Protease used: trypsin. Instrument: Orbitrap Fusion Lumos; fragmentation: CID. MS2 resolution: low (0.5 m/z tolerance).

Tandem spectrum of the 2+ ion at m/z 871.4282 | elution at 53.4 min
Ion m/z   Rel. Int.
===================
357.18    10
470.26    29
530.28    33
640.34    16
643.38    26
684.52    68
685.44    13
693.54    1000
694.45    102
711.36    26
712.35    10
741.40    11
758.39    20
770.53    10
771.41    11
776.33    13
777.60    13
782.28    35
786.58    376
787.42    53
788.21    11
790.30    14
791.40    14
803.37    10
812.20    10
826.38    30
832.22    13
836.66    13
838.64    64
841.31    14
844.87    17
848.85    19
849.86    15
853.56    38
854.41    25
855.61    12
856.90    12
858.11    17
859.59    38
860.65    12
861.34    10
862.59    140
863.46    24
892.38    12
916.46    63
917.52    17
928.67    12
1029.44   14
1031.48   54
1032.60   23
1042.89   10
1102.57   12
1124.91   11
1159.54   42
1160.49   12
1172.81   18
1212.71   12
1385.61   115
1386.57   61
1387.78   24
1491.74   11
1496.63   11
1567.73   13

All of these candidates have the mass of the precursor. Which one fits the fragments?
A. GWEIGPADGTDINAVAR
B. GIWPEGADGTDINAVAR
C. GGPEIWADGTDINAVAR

GIWPEGADGTDINAVAR, candidate B.

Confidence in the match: confident
Peak labels: 693.54 = y14++ | 786.58 = y15++ | 862.59 = precursor-H2O++ | 1385.61 = y14 | 684.52 = y14-H2O++ | 916.46 = y9 | 1386.57 = y14 M+1 | 1031.48 = y10 | 1159.54 = y12 | 859.59 = y8 | 530.28 = y5 | 826.38 = b8 | 711.36 = b7 | 643.38 = y6 | 1032.60 = y10 M+1 | 917.52 = y9 M+1 | 1567.73 = b16 | 1160.49 = y12 M+1 | 860.65 = y8 M+1 | 712.35 = b7 M+1